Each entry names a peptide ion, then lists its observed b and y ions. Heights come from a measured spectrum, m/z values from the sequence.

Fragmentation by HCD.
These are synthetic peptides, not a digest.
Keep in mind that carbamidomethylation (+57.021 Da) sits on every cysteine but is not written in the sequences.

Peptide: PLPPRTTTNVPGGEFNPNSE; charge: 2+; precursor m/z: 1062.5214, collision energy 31
[148.060, 1] <y(1)>
[211.144, 14] <b(2)>
[235.092, 2] <y(2)>
[308.197, 2] <b(3)>
[349.135, 5] <y(3)>
[446.188, 88] <y(4)>
[560.231, 17] <y(5)>
[561.351, 1] <b(5)>
[707.299, 3] <y(6)>
[709.375, 2] <b(14)^2>
[763.446, 2] <b(7)>
[782.910, 1] <b(15)^2>
[836.342, 1] <y(7)>
[839.931, 5] <b(16)^2>
[864.494, 1] <b(8)>
[888.457, 2] <b(17)^2>
[893.364, 2] <y(8)>
[908.927, 2] <y(17)^2>
[945.479, 1] <b(18)^2>
[957.453, 100] <y(18)^2>
[978.537, 10] <b(9)>
[988.995, 2] <b(19)^2>
[1047.438, 60] <y(10)>
[1077.605, 63] <b(10)>
[1146.506, 2] <y(11)>
[1174.658, 3] <b(11)>
[1231.679, 3] <b(12)>
[1288.701, 3] <b(13)>
[1417.743, 6] <b(14)>
[1564.812, 5] <b(15)>
[1678.855, 12] <b(16)>

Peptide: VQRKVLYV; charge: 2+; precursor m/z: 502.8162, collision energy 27
[118.086, 4] <y(1)>
[228.134, 7] <b(2)>
[281.150, 52] <y(2)>
[306.203, 2] <b(5)^2>
[362.745, 15] <b(6)^2>
[384.235, 3] <b(3)>
[394.234, 3] <y(3)>
[444.277, 100] <b(7)^2>
[453.282, 43] <y(7)^2>
[512.330, 7] <b(4)>
[611.399, 26] <b(5)>
[621.397, 1] <y(5)>
[724.483, 61] <b(6)>
[777.498, 6] <y(6)>
[887.546, 8] <b(7)>
[905.557, 5] <y(7)>

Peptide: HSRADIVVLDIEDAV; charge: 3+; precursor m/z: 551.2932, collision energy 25
[118.086, 13] <y(1)>
[189.123, 11] <y(2)>
[304.150, 2] <y(3)>
[390.212, 3] <b(7)^2>
[439.746, 13] <b(8)^2>
[496.288, 10] <b(9)^2>
[553.801, 100] <b(10)^2>
[610.343, 30] <b(11)^2>
[674.865, 18] <b(12)^2>
[680.347, 1] <b(6)>
[732.378, 76] <b(13)^2>
[767.897, 22] <b(14)^2>
[779.416, 3] <b(7)>
[878.484, 4] <b(8)>
[991.568, 4] <b(9)>
[1106.595, 6] <b(10)>

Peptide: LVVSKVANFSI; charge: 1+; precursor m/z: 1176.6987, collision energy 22
[213.160, 2] <b(2)>
[312.228, 3] <b(3)>
[399.260, 7] <b(4)>
[527.355, 22] <b(5)>
[626.424, 58] <b(6)>
[697.461, 50] <b(7)>
[778.446, 8] <y(7)>
[811.504, 36] <b(8)>
[865.478, 19] <y(8)>
[958.572, 100] <b(9)>
[964.546, 9] <y(9)>
[1045.604, 43] <b(10)>
[1063.615, 4] <y(10)>

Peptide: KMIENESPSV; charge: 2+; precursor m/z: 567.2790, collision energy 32
[118.086, 24] <y(1)>
[205.118, 21] <y(2)>
[260.143, 4] <b(2)>
[302.171, 100] <y(3)>
[373.227, 16] <b(3)>
[389.203, 11] <y(4)>
[416.697, 5] <b(7)^2>
[502.269, 13] <b(4)>
[616.312, 8] <b(5)>
[745.355, 30] <b(6)>
[832.387, 74] <b(7)>
[1016.472, 16] <b(9)>

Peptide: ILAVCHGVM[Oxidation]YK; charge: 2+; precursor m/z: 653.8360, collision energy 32
[147.113, 18] <y(1)>
[227.175, 100] <b(2)>
[298.213, 85] <b(3)>
[310.176, 27] <y(2)>
[375.684, 9] <y(6)^2>
[397.281, 4] <b(4)>
[455.699, 31] <y(7)^2>
[457.212, 16] <y(3)>
[505.233, 35] <y(8)^2>
[540.752, 92] <y(9)^2>
[556.280, 6] <y(4)>
[597.294, 69] <y(10)^2>
[613.301, 39] <y(5)>
[694.370, 8] <b(6)>
[750.360, 51] <y(6)>
[850.460, 11] <b(8)>
[910.391, 70] <y(7)>
[997.496, 11] <b(9)>
[1009.459, 34] <y(8)>
[1080.496, 93] <y(9)>
[1160.559, 5] <b(10)>
[1193.581, 10] <y(10)>

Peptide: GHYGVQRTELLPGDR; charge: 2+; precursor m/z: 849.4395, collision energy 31
[175.119, 100] <y(1)>
[195.088, 29] <b(2)>
[358.151, 12] <b(3)>
[415.172, 9] <b(4)>
[444.220, 55] <y(4)>
[514.241, 9] <b(5)>
[557.304, 10] <y(5)>
[670.388, 20] <y(6)>
[670.868, 9] <y(12)^2>
[752.399, 13] <y(13)^2>
[900.479, 10] <y(8)>
[1028.491, 21] <b(9)>
[1254.659, 48] <b(11)>
[1523.760, 49] <b(14)>

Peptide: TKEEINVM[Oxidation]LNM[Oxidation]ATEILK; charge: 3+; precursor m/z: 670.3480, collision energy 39
[147.113, 100] <y(1)>
[180.100, 3] <b(3)^2>
[187.144, 2] <y(3)^2>
[230.150, 49] <b(2)>
[260.197, 69] <y(2)>
[358.185, 10] <b(6)^2>
[359.193, 29] <b(3)>
[373.281, 29] <y(3)>
[407.719, 9] <b(7)^2>
[488.235, 31] <b(4)>
[502.324, 18] <y(4)>
[601.319, 29] <b(5)>
[603.371, 32] <y(5)>
[668.318, 6] <b(11)^2>
[674.408, 47] <y(6)>
[715.362, 56] <b(6)>
[814.430, 41] <b(7)>
[821.444, 20] <y(7)>
[935.487, 20] <y(8)>
[961.466, 12] <b(8)>
[1048.571, 6] <y(9)>
[1195.606, 5] <y(10)>

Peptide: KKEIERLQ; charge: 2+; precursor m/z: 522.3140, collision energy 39
[147.076, 100] <y(1)>
[260.160, 4] <y(2)>
[416.262, 7] <y(3)>
[458.267, 4] <y(7)^2>
[545.304, 4] <y(4)>
[658.388, 3] <y(5)>
[787.431, 1] <y(6)>
[897.552, 4] <b(7)>
[915.526, 3] <y(7)>

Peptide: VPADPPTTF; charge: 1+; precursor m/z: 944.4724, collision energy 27
[197.128, 1] <b(2)>
[267.134, 1] <y(2)>
[268.166, 1] <b(3)>
[383.193, 6] <b(4)>
[465.234, 6] <y(4)>
[480.245, 5] <b(5)>
[562.287, 100] <y(5)>
[577.298, 1] <b(6)>
[677.314, 7] <y(6)>
[678.346, 3] <b(7)>
[779.393, 7] <b(8)>
[845.404, 8] <y(8)>